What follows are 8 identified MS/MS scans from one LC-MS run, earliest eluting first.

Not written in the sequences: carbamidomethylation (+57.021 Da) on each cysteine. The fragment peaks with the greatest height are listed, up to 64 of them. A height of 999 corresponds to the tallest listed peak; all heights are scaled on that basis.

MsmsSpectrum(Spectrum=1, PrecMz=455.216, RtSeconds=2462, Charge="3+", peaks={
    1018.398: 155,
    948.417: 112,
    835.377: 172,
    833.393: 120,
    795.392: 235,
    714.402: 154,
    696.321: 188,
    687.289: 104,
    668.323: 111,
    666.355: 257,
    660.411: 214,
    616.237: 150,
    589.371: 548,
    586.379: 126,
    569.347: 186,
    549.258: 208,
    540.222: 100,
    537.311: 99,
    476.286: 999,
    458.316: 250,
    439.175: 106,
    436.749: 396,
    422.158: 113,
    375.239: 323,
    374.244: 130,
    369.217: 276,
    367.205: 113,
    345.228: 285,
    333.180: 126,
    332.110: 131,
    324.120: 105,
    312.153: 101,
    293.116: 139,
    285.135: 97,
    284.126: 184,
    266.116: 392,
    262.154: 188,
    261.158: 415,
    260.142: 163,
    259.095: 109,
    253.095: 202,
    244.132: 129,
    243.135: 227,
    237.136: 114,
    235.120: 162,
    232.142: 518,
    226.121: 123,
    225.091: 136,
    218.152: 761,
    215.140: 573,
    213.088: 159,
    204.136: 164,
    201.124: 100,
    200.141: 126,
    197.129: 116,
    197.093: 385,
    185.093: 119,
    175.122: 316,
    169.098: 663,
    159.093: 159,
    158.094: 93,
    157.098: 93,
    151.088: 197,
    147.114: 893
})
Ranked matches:
  KTWDHFTDDAK - high, 99%
What each peak is:
147.114 y1
159.093 imm(W)
200.141 y2-H2O
201.124 y2-NH3
218.152 y2
333.180 y3
549.258 y5
668.323 b5
696.321 y6
833.393 y7
948.417 y8

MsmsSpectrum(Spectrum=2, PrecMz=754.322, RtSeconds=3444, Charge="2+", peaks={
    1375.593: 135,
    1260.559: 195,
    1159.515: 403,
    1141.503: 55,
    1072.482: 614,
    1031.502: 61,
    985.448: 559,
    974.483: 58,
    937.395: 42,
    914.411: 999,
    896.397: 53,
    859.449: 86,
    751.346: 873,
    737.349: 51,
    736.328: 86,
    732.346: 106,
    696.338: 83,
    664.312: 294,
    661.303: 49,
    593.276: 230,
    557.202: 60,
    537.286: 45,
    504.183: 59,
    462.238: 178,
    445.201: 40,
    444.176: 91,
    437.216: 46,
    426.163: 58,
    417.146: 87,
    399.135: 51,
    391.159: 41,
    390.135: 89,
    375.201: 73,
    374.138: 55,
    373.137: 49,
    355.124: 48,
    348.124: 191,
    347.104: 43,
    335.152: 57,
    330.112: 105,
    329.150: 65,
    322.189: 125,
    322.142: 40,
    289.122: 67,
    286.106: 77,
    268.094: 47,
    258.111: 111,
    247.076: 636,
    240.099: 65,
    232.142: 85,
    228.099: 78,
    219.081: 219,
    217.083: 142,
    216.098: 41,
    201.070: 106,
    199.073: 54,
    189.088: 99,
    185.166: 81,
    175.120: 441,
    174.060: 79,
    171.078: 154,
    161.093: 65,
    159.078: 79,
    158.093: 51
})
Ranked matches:
  MDTSSAYSAMSAER as its M+1 isotope - high, 99%
What each peak is:
158.093 y1-NH3
159.078 int SA
161.093 int TS-CO
171.078 int TS-H2O
175.120 y1
189.088 int TS
199.073 int DT-H2O
217.083 int DT
219.081 a2
247.076 b2
322.142 int SAY
330.112 b3-H2O
348.124 b3
375.201 y3
417.146 b4-H2O
462.238 y4
504.183 b5-H2O
593.276 y5
664.312 y6
751.346 y7
896.397 y8-H2O
914.411 y8
985.448 y9
1072.482 y10
1141.503 y11-H2O
1159.515 y11
1260.559 y12
1375.593 y13

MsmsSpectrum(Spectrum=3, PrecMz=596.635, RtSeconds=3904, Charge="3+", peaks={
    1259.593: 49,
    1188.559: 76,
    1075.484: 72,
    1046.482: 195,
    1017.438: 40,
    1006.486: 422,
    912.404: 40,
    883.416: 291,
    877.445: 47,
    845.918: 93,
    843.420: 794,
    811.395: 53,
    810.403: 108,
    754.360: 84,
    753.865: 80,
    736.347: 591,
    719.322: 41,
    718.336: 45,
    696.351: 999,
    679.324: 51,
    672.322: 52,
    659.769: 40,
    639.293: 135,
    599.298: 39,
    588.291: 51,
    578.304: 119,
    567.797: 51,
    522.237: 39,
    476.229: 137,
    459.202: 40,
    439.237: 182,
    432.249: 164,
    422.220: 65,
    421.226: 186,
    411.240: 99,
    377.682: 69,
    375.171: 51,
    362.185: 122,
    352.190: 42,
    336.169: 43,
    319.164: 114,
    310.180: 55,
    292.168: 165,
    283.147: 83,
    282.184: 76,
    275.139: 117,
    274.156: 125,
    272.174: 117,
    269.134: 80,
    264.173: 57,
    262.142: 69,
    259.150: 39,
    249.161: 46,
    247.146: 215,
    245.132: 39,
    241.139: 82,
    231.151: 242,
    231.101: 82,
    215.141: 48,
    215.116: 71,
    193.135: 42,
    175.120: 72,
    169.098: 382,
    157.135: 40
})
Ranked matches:
  PALYVARPEDEDLGDK - fairly high, 90%
What each peak is:
169.098 b2
262.142 y2
264.173 b3-H2O
282.184 b3
319.164 y3
432.249 y4
672.322 y12++
753.865 y13++
754.360 y13++ isotope
810.403 y14++
845.918 y15++
1017.438 y9

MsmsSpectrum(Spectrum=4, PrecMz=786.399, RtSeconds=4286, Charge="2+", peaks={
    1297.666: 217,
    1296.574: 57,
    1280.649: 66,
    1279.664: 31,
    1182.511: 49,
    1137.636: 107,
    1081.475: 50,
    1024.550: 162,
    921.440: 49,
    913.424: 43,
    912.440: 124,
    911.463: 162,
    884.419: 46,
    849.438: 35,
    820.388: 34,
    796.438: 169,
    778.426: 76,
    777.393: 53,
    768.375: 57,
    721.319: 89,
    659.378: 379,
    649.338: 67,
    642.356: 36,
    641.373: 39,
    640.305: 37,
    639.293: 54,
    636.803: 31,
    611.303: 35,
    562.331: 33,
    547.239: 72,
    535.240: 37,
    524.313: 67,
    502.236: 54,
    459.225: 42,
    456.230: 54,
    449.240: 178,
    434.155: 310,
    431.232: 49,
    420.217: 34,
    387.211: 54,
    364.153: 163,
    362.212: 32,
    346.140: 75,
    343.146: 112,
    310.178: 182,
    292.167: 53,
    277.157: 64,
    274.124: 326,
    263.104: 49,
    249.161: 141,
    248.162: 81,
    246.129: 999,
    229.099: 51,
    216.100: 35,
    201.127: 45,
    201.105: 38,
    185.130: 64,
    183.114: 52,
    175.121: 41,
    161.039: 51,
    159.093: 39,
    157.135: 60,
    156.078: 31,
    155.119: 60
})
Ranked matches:
  CICLLDHPISNTK as its M+1 isotope - high, 99%
What each peak is:
216.100 int NT
246.129 a2
248.162 y2
274.124 b2
387.211 int ICL
431.232 y4-H2O
434.155 b3
449.240 y4
502.236 int CLLD
547.239 b4
641.373 y6-H2O
642.356 y6-NH3
649.338 y11++
659.378 y6
778.426 y7-H2O
796.438 y7
911.463 y8
1024.550 y9
1137.636 y10
1279.664 y11-H2O
1280.649 y11-NH3
1297.666 y11

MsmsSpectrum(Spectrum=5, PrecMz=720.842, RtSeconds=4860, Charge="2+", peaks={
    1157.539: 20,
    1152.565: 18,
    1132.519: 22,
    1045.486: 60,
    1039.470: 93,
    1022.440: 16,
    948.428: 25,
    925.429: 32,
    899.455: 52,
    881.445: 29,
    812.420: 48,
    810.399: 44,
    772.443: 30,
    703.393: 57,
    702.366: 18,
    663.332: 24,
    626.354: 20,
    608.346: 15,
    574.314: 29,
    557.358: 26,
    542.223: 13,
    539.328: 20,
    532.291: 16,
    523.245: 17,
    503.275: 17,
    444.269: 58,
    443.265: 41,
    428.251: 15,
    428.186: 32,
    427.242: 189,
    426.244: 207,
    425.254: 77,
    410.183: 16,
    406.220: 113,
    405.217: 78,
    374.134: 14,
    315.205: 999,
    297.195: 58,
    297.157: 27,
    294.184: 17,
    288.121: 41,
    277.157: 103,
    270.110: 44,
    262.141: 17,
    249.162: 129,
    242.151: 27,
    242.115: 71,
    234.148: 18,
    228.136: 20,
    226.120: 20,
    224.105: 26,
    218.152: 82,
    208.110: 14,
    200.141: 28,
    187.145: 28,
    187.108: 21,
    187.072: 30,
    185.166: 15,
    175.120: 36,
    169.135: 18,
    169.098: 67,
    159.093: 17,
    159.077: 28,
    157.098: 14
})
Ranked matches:
  DATINDFMQQTR as its M+1 isotope - fairly high, 90%
What each peak is:
159.077 a2
175.120 y1
187.072 b2
270.110 b3-H2O
288.121 b3
532.291 y4
663.332 y5
810.399 y6
925.429 y7
1022.440 y8-NH3
1039.470 y8
1152.565 y9

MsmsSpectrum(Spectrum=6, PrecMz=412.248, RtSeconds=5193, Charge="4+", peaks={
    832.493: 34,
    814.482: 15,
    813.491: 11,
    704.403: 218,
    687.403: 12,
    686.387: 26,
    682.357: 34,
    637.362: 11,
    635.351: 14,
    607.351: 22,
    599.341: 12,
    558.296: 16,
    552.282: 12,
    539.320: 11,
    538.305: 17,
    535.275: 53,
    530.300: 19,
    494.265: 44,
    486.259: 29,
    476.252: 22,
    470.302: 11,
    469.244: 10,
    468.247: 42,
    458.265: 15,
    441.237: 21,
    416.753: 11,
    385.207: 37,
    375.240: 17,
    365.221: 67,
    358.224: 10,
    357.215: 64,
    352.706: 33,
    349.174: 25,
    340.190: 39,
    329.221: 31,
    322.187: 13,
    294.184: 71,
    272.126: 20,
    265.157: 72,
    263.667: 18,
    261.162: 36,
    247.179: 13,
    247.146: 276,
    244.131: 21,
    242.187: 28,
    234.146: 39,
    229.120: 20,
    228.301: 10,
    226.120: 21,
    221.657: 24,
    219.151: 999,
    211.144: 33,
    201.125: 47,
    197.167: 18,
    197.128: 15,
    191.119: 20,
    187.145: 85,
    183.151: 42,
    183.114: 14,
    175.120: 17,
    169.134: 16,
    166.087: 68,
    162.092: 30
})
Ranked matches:
  IKDLETLKPLEAFK as its M+1 isotope - high, 99%
What each peak is:
183.114 y3++
242.187 b2
294.184 y2
329.221 a3
340.190 b3-NH3
352.706 y6++
357.215 b3
365.221 y3
416.753 y7++
470.302 b4
476.252 y4-H2O
486.259 int KDLE
494.265 y4
558.296 int PLEAF
599.341 b5
607.351 y5
686.387 y6-H2O
704.403 y6
814.482 y7-H2O
832.493 y7

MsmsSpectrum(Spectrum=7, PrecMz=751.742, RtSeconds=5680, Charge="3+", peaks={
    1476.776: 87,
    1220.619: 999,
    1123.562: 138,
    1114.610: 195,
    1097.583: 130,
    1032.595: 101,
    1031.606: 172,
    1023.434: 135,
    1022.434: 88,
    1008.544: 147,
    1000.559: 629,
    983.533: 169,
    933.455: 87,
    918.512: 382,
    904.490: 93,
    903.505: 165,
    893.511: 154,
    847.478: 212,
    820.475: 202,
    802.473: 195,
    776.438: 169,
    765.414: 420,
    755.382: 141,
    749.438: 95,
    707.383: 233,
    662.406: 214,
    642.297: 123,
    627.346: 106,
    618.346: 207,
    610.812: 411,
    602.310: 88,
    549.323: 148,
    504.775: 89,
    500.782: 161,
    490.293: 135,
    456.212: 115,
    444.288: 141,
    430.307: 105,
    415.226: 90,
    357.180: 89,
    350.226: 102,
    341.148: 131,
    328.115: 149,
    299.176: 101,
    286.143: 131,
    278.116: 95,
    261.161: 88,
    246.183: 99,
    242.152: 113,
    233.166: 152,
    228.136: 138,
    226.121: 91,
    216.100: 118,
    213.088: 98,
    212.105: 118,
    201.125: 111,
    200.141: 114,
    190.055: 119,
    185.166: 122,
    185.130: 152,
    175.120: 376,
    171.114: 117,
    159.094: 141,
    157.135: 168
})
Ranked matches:
  KYSQLGVAALPDDKFQALMR as its M+2 isotope - high, 99%
What each peak is:
175.120 y1
228.136 int GVA
242.152 int VAA
299.176 int QLG
328.115 int PDD
456.212 int PDDK
504.775 y8++
610.812 y10++
618.346 y5
765.414 y6
776.438 b7
847.478 b8
893.511 y7
918.512 b9
1008.544 y8
1031.606 b10
1123.562 y9
1220.619 y10

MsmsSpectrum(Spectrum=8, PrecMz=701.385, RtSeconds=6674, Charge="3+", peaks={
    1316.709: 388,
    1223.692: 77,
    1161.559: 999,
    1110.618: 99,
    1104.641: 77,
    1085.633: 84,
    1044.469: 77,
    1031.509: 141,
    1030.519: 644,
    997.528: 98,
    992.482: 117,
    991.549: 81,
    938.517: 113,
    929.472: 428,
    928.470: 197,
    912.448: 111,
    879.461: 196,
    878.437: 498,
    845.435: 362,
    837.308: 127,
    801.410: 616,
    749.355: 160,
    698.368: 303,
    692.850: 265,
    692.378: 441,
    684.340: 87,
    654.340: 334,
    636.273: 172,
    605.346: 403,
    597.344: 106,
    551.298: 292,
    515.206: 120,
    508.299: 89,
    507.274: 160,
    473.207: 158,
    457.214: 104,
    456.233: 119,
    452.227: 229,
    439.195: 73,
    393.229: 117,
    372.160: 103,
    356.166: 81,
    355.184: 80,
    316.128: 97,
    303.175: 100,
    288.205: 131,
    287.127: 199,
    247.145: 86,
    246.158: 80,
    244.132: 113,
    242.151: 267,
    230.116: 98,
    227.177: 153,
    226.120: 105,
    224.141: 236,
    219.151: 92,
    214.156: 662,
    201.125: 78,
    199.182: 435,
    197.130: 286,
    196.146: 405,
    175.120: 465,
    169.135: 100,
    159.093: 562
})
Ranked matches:
  ILDSLDKPDLLWSPYGLR as its M+1 isotope - high, 99%
What each peak is:
159.093 imm(W)
175.120 y1
199.182 a2
227.177 b2
288.205 y2
303.175 y5++
393.229 b7++
508.299 y4
605.346 y5
692.378 y6
929.472 y16-NH3++
991.549 y8
997.528 b9
1104.641 y9
1110.618 b10
1223.692 b11
1316.709 y11

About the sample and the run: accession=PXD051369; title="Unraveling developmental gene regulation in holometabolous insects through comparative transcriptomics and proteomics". The sample is from Bombyx mori. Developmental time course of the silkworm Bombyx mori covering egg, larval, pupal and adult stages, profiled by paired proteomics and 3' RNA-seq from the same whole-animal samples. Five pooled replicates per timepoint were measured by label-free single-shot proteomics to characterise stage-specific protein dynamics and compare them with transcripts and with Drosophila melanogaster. Experimental condition: material: whole animal; time: egg, freshly laid (white); stage: egg. Protease used: trypsin. Spectra from Orbitrap Exploris 480, fragmentation method HCD.